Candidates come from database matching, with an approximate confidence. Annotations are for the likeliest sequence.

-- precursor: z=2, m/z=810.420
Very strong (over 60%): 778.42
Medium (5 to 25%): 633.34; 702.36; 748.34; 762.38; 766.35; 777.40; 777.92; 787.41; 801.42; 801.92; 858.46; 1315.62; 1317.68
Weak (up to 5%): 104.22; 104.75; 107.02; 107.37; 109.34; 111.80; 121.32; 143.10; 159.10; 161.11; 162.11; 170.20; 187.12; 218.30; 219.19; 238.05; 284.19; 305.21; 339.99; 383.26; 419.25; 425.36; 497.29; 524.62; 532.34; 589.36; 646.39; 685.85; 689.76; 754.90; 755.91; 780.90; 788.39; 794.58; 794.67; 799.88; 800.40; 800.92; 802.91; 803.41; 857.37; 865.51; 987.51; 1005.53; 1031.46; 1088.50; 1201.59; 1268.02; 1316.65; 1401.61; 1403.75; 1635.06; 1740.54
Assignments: y5 (633.34), y6 +E (762.38), y9 +GPD (1031.46), y10 +G (1088.50), y11 +L (1201.59), b1 +(itraq8)-N (419.25), b2 +L (532.34), b3 +G (589.36), b4 +G (646.39), b6 +PD (858.46), b7 +E (987.51), precursor-CH4SO++ (778.42), precursor-H2O++ (801.42), precursor-NH3++ (801.92), cleaved tag (305.21)
Leading candidate: (itraq8)-NLGGPDEPLTM(ox)R (confidence 99%)
PTMs: an iTRAQ 8-plex tag on the N-terminus and oxidation on M11 | Explained intensity: 53% | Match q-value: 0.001 | Source protein: Divinyl chlorophyllide a 8-vinyl-reductase, chloroplastic (PHATRDRAFT_30690, B7GC47) | Position in protein: 258-269

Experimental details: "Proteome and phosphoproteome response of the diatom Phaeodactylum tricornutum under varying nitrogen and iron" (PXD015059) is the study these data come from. The sample comes from Phaeodactylum tricornutum. Sample details: material: cells. Enzymatic digestion was performed using trypsin. Data were collected on LTQ Orbitrap Velos.